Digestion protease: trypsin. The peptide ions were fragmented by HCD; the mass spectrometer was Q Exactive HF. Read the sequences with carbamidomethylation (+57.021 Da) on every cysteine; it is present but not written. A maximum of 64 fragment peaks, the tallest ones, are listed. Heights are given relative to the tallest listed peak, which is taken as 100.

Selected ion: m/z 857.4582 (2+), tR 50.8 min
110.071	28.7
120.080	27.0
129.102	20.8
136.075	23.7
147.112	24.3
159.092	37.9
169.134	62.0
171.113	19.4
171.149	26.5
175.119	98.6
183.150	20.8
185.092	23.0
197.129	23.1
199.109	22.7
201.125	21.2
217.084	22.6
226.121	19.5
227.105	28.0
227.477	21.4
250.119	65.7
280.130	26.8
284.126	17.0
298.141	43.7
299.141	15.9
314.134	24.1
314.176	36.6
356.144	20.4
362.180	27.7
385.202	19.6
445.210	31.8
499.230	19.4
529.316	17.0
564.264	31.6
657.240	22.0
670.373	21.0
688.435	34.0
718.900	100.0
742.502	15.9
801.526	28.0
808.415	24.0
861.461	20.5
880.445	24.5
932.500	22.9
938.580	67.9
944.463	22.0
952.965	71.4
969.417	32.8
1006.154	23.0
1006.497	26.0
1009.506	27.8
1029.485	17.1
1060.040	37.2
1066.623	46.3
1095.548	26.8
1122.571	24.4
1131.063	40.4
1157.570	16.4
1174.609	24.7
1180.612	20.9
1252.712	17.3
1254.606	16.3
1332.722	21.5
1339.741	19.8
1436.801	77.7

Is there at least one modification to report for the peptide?
No.

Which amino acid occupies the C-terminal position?
It is arginine (R).

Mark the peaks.
718.900 is y12++, 175.119 is y1, 1436.801 is y12, 938.580 is y8, 250.119 is a2, 1066.623 is y9, 159.092 is Imm-W, 688.435 is y6, 564.264 is b9++, 110.071 is Imm-H, 801.526 is y7, 136.075 is Imm-Y, 670.373 is y11++, 1339.741 is y11, 499.230 is int PSWQ, 1252.712 is y10

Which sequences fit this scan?
NYPSWQHITLSVLR
How sure: very strong, 99%
Could also be: n/a

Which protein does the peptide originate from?
Leucine--tRNA ligase, cytoplasmic (LARS1, A0A3S5ZPT9), residues 943 to 956.